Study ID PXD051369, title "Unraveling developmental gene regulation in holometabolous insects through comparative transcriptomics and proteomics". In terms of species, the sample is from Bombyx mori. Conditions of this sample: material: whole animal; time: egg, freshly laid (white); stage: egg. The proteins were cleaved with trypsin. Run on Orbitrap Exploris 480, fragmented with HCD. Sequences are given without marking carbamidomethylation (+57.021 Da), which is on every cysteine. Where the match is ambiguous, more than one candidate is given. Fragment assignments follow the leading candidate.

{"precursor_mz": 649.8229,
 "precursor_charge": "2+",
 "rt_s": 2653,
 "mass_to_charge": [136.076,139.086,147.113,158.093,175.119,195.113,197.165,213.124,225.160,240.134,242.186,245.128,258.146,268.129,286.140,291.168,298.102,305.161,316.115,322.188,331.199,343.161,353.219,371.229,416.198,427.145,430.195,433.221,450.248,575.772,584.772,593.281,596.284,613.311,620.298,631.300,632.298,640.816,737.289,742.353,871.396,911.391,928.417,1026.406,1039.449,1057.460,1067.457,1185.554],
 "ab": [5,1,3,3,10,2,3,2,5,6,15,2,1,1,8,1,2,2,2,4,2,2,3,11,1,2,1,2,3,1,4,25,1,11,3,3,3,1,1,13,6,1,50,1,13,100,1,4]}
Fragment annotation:
- y(8), 1057.460
- y(7), 928.417
- y(9)²⁺, 593.281
- b(2), 242.186
- y(8)-H2O, 1039.449
- y(5), 742.353
- y(4), 613.311
- b(3), 371.229
- y(1), 175.119
- y(6), 871.396
- internal KE-H2O, 240.134
- b(2)-NH3, 225.160
- imm(Y), 136.076
- y(2), 322.188
- y(9), 1185.554
- y(9)-NH3²⁺, 584.772
- b(3)-H2O, 353.219
- y(3), 450.248
- y(1)-NH3, 158.093
- y(2)-NH3, 305.161
- y(3)-NH3, 433.221
- internal EGE-H2O, 298.102
- internal EGE, 316.115
- y(7)-NH3, 911.391
- internal KE, 258.146
- y(4)-NH3, 596.284
- b(7)-H2O²⁺, 416.198
- precursor-H2O²⁺, 640.816
What it could be:
* LKEGEEYQFR | near certain
Chemical formula: C58H87N15O19; Calculated mass: 1297.6303 Da; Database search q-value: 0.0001; Measured neutral mass: 1297.631 Da